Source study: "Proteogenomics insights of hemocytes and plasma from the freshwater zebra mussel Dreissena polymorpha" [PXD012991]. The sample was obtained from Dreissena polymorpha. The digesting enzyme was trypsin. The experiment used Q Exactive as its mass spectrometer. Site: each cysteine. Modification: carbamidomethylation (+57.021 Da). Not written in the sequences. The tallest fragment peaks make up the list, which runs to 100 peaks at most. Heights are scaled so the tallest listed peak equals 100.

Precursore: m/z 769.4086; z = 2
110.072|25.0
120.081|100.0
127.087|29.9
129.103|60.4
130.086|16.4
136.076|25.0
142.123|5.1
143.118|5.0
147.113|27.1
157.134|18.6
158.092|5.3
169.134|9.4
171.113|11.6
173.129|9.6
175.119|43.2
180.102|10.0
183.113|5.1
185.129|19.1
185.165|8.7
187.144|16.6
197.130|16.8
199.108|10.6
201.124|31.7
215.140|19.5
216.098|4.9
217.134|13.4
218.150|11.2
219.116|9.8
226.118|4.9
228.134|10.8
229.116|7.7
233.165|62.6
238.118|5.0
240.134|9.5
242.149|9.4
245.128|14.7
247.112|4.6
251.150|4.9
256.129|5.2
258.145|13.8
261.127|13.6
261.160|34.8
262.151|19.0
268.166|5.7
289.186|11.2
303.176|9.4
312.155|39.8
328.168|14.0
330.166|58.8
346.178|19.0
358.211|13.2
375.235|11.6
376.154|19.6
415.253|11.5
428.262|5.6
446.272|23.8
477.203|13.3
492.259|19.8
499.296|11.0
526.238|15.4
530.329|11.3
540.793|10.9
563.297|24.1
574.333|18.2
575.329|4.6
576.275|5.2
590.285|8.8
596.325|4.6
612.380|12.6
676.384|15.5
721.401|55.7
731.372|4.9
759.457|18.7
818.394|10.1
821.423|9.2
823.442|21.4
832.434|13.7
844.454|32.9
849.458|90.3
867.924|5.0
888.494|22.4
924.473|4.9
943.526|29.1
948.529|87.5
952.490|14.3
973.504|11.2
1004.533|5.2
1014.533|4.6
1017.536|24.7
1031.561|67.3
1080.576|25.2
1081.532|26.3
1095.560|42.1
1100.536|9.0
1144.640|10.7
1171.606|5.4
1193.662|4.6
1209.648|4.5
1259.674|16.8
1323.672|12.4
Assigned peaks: imm F (120.081); y1-NH3+ (158.092); y1+ (175.119); a2+ (187.144); b2-H2O+ (197.130); b2+ (215.140); y2-NH3+ (245.128); y2+ (262.151); b3-H2O+ (312.155); b3+ (330.166); y3-NH3+ (358.211); y3+ (375.235); DIM(ox) internal (376.154); y4-H2O+ (428.262); y4+ (446.272); TDIM(ox) internal (477.203); y5+ (574.333); b5+ (590.285); y6+ (721.401); y7-NH3+ (832.434); y7+ (849.458); y8+ (948.529); y9-CH4SO+ (1031.561); y9+ (1095.560); y10-CH4SO+ (1144.640); y11-CH4SO+ (1259.674); y11+ (1323.672)
Top hit: LTDIM(ox)VQFQALSR
Confidence: confident, 99%
Other candidates: nothing close
Molecular formula: C67H112N18O21S; Explained intensity: 44%; Cleavages seen: 11 of 12; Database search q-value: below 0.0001; Observed mass: 1536.803 Da; Order taken from the database: L1-T2